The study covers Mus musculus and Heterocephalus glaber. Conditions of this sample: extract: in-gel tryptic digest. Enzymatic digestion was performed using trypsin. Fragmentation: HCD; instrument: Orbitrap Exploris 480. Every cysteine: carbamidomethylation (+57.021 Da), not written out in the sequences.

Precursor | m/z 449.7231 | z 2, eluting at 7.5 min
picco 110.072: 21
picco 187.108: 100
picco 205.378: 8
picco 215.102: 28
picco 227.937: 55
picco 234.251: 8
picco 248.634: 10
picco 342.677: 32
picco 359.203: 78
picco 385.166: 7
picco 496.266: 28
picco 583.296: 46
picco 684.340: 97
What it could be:
1) DVTSHPSR (prob. 99%)
Mods: none
Chemical formula: C36H59N13O14
Calculated mass: 897.4304 Da
Cleavages seen: 4 of 7
Measured neutral mass: 897.432 Da
Labelled peaks: Imm-H (110.072); a2 (187.108); b2 (215.102); y4 2+ (248.634); y6 2+ (342.677); y3 (359.203); b4-H2O (385.166); y4 (496.266); y5 (583.296); y6 (684.340)